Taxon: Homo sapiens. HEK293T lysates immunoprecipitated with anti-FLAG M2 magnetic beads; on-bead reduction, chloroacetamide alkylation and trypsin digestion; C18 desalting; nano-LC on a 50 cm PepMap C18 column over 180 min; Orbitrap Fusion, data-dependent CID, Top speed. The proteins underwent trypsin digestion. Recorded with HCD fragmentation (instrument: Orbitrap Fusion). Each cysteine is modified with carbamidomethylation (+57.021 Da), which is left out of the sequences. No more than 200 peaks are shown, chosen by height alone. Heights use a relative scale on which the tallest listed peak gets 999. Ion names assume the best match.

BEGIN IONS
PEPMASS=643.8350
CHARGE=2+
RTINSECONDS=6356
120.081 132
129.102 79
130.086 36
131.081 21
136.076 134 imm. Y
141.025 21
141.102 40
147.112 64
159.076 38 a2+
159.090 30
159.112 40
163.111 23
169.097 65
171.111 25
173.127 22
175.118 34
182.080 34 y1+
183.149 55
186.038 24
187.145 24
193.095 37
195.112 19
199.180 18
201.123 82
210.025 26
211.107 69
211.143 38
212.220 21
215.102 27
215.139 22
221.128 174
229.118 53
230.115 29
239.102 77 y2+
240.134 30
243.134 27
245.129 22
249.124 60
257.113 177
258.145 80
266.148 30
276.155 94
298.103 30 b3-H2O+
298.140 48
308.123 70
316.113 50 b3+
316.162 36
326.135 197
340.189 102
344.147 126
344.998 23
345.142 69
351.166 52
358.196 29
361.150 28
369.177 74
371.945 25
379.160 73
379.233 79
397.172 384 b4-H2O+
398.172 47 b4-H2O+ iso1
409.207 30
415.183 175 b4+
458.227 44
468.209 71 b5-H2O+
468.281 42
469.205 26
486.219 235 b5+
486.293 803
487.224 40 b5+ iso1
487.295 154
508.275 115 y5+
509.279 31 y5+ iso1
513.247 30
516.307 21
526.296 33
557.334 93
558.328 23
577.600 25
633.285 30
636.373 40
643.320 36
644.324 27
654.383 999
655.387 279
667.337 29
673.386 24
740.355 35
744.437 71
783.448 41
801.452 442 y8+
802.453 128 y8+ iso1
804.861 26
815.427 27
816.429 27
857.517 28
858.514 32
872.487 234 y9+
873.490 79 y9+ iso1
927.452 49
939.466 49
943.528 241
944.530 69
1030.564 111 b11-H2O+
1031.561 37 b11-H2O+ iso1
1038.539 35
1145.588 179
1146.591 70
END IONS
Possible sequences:
1. GEEVAVPPGLVGY (fairly high, 95%)
Mods: none | Elemental formula: C59H91N13O19 | Calculated mass: 1285.6554 Da | Mass error: +0.0 ppm | Share of listed intensity explained: 27% | Bonds covered: 6 of 12 | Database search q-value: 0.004 | Protein: Ribonuclease H2 subunit C (RNASEH2C, Q8TDP1) | Location: 70-82 | Protein's organism: Homo sapiens | Measured neutral mass: 1285.655 Da | Termini: one end was not made by the enzyme